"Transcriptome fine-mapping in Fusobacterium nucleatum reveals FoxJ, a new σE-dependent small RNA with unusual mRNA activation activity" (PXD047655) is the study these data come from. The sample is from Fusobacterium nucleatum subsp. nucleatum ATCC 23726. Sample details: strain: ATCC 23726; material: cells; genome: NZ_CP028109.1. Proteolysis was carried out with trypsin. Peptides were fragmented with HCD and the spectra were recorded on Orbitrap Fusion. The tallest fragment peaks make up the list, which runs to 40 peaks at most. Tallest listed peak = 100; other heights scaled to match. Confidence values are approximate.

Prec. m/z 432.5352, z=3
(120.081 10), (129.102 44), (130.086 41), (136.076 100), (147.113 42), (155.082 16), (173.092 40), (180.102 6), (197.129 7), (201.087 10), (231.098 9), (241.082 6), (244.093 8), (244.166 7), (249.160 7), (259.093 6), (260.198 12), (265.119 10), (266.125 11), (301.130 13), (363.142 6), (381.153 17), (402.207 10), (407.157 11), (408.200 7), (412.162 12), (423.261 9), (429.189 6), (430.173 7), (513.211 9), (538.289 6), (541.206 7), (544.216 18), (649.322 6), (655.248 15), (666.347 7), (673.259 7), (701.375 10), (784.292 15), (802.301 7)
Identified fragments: 129.102: y1-H2O | 130.086: y1-NH3 | 136.076: imm(Y) | 147.113: y1 | 173.092: a2 | 201.087: b2 | 231.098: int(EE-CO) | 241.082: int(EE-H2O) | 244.093: int(QD) | 259.093: int(EE) | 260.198: y2 | 266.125: int(HQ) | 301.130: int(YH) | 381.153: int(HQD) | 402.207: y6++ | 407.157: int(QDY) | 412.162: int(EYH-H2O) | 423.261: y3 | 429.189: int(YHQ) | 430.173: int(EYH) | 538.289: y4 | 544.216: int(YHQD) | 649.322: y5-NH3 | 666.347: y5
Putative peptide: AEEYHQDYLK
Posterior probability: 99%
Chemical formula: C58H82N14O20; Calculated monoisotopic mass: 1294.5830 Da; Error: +0.6 ppm; Explained intensity: 76%